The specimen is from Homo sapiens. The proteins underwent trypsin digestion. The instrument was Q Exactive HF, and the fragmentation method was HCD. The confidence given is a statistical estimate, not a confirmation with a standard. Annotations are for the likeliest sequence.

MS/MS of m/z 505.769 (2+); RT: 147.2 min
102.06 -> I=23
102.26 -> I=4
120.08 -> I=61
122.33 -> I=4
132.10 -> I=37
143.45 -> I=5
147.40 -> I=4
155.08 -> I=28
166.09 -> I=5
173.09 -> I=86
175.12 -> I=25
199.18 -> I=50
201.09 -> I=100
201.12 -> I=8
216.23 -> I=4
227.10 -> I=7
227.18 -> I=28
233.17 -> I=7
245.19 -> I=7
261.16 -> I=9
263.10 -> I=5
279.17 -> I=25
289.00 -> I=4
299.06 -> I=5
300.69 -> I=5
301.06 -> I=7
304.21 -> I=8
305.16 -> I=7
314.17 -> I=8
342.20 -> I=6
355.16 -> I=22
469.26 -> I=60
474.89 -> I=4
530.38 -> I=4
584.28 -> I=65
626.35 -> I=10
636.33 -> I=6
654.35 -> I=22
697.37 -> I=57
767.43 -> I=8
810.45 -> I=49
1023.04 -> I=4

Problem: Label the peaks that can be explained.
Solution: y1 +R 175.12 | y3 +FF 469.26 | y4 +D 584.28 | y5 +I 697.37 | y6 +L 810.45 | b2 +AE 201.09 | b3 +L 314.17 | y2-17 305.16 | a2 173.09 | internal-LI-28 199.18 | internal-LI 227.18 | internal-DF 263.10 | internal-LID 342.20 | immonium E 102.06 | immonium F 120.08

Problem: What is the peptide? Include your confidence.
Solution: AELIDFFR (confidence 99%)

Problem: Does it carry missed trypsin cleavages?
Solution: No, none.

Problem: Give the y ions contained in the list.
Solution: y1, y3, y4, y5 and y6.

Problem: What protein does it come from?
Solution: Delta-1-pyrroline-5-carboxylate dehydrogenase, mitochondrial (ALDH4A1, P30038), residues 164 to 171.

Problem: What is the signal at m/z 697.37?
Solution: That's y5 at m/z 697.37, in other words the last 5 residues (IDFFR), charge 1+.